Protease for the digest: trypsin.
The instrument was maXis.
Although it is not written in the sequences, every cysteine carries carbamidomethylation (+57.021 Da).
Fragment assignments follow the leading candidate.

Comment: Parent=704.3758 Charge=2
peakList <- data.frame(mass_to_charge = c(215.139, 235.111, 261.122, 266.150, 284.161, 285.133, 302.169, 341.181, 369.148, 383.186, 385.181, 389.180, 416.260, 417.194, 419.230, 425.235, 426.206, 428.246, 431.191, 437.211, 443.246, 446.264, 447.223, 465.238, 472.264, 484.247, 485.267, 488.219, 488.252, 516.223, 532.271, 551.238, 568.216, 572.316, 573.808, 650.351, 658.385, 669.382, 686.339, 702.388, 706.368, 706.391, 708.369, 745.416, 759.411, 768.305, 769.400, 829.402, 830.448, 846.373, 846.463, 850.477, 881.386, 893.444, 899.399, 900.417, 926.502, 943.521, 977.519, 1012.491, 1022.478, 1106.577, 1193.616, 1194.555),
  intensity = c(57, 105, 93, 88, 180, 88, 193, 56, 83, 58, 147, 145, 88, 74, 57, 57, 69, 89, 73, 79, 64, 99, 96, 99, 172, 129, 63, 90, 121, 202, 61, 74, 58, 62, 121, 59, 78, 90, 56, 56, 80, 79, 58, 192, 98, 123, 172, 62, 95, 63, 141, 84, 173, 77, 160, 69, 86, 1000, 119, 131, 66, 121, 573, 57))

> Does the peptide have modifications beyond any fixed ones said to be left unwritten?
None.

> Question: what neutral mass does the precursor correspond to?
1406.737 Da, which is the difference m/z − 1.00728 multiplied by 2.

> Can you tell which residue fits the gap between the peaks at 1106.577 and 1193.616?
The spacing of 87.039 matches serine (S), whose residue mass is 87.032.

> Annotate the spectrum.
b2 at 215.139; int(YP) at 261.122; b3-H2O at 284.161; b3 at 302.169; y4 at 416.260; b4-H2O at 447.223; b4 at 465.238; y9(2+) at 472.264; y6 at 658.385; y7 at 745.416; y8 at 846.463; y9-NH3 at 926.502; y9 at 943.521; y10 at 1106.577; y11 at 1193.616

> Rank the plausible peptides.
TISYPTSLEALGR (confidence 0.99)

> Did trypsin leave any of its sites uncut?
Count: 0.

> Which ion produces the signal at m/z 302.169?
m/z 302.169 corresponds to b3, i.e. the first 3 residues (TIS), charge 1+.

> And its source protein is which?
Kinesin-like protein KIN-14M (KIN14M, P46864), residues 409 to 421 (shared; other genes: 3).